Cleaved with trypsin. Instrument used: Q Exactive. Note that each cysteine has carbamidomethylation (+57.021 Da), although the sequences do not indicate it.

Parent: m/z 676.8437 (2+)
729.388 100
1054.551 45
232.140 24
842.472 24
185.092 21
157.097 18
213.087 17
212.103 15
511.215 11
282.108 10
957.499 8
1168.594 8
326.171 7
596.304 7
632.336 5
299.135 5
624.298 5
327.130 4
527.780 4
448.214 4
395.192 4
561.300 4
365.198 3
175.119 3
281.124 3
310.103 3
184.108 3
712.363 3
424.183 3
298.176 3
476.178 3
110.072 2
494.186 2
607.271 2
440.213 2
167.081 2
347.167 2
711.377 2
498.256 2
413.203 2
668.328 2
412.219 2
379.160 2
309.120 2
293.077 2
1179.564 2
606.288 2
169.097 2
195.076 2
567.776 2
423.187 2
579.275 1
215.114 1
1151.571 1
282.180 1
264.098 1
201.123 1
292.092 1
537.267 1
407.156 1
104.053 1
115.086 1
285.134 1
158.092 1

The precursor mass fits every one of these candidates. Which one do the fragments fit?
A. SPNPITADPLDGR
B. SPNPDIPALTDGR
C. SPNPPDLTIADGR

Chosen: B (SPNPDIPALTDGR). Matched ions (b and y): 9 for A, 17 for B and 10 for C.

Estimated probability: 99%
Peak annotations:
ion	m/z
a2	157.097
y1-NH3	158.092
b2-H2O	167.081
int. PA	169.097
y1	175.119
int. PN-CO	184.108
b2	185.092
int. PN	212.103
int. PD	213.087
y2-NH3	215.114
y2	232.140
b3-H2O	281.124
b3-NH3	282.108
int. IPA	282.180
b3	299.135
int. PDI	326.171
int. NPD	327.130
y3	347.167
y7^2	365.198
b4-NH3	379.160
int. PNPD	424.183
int. NPDI	440.213
y4	448.214
b5-NH3	494.186
int. PALTD	498.256
b5	511.215
y10^2	527.780
int. PNPDI	537.267
y5	561.300
a6	596.304
b6-H2O	606.288
b6-NH3	607.271
b6	624.298
y6	632.336
p-NH3^2	668.328
y7-H2O	711.377
y7-NH3	712.363
y7	729.388
y8	842.472
y9	957.499
y10	1054.551
y11-NH3	1151.571
y11	1168.594